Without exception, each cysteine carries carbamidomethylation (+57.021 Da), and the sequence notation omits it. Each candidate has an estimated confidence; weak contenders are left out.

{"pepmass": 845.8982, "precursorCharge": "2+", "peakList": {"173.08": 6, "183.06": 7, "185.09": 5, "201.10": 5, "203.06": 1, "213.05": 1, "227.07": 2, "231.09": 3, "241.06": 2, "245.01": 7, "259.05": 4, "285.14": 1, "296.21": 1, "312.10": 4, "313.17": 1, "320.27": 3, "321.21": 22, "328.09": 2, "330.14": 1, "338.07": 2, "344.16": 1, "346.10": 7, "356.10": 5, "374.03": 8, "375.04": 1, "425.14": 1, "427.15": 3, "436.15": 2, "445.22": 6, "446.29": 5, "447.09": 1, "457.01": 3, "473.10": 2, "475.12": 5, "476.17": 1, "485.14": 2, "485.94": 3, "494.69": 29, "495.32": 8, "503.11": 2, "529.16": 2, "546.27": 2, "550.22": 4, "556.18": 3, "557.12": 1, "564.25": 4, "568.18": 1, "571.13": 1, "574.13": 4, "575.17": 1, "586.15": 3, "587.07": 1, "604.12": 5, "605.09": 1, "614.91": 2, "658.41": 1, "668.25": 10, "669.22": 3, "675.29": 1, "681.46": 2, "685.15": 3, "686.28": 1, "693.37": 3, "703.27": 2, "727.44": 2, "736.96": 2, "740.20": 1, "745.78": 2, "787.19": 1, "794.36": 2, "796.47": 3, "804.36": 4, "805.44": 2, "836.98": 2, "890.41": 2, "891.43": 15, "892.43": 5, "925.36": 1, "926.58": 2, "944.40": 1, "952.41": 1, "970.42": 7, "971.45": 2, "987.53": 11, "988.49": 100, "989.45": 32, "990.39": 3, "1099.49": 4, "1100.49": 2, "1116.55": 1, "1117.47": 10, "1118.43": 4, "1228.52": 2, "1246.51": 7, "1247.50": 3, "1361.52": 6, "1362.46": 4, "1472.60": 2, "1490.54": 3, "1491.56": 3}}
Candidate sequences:
1. VTEDEEPPTEQDK(+8.01)R(+10.01) (0.99)
Mods: a heavy SILAC label on K13 and a heavy SILAC label on R14 | Elemental formula: C56[13C]12H109N13[15N]6O30 | Monoisotopic mass: 1689.7812 Da | Error: +0.4 ppm | Protein's organism: Homo sapiens | Precursor neutral mass: 1689.782 Da | Order not fixed by the main ion series: Q11-D12
Fragment ions: 173.08 is a2, 183.06 is b2-H2O, 185.09 is y1, 201.10 is b2, 312.10 is b3-H2O, 321.21 is y2, 427.15 is b4-H2O, 445.22 is b4, 494.69 is y8(2+), 556.18 is b5-H2O, 557.12 is b5-H2O 13C, 564.25 is y4, 574.13 is b5, 575.17 is b5 13C, 685.15 is b6-H2O, 686.28 is b6-H2O 13C, 693.37 is y5, 703.27 is b6, 794.36 is y6, 796.47 is y13(2+), 836.98 is precursor-H2O(2+), 891.43 is y7, 892.43 is y7 13C, 988.49 is y8, 989.45 is y8 13C, 1117.47 is y9, 1118.43 is y9 13C, 1246.51 is y10, 1247.50 is y10 13C, 1361.52 is y11, 1362.46 is y11 13C

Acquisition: Taxon: Homo sapiens. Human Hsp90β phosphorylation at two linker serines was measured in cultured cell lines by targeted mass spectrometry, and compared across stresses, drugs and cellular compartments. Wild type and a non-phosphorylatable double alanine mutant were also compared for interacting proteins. Measured on Orbitrap Fusion. Fragment m/z values are accurate only to about 0.5.